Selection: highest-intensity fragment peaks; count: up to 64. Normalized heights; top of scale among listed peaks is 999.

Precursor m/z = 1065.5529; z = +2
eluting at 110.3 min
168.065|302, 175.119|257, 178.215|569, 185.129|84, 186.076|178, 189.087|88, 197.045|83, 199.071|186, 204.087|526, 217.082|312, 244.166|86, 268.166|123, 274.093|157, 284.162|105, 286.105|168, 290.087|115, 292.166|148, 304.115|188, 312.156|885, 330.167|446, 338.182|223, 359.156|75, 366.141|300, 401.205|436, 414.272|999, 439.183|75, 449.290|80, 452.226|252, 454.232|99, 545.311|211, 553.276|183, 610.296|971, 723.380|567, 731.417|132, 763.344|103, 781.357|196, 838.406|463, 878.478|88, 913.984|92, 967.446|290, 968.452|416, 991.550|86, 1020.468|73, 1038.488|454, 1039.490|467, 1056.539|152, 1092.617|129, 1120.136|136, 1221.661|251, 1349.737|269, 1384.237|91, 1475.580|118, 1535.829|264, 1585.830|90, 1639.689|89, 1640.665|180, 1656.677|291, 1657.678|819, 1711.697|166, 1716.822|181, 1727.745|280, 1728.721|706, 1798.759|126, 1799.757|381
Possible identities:
* SSEYKWKETLFSVMPGLK	98%
Chemical formula: C99H152N22O28S
Error: +2.1 ppm
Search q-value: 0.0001
Measured neutral mass: 2129.091 Da
Assignments: y4 = 414.272, y5 = 545.311, y7 = 731.417, y8 = 878.478, y9 = 991.550, y10 = 1092.617, y11 = 1221.661, y12 = 1349.737, y13 = 1535.829, y15^2 = 913.984, b3 = 304.115, b6 = 781.357, b8 = 1038.488, b14 = 1716.822, b3-18 = 286.105, b6-18 = 763.344, b8-18 = 1020.468, prec-18^2 = 1056.539, internal PGL = 268.166, b8 M+1 = 1039.490

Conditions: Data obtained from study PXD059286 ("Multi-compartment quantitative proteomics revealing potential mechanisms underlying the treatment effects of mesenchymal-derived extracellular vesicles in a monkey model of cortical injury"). organism=Macaca mulatta. Conditions of this sample: material: depleted plasma; health: cortical injury of primary motor cortex; time: 14 days after injury (before second infusion). Cleavage enzyme: trypsin. Mass spectrometer: Orbitrap Fusion Lumos. Fragmentation method: HCD.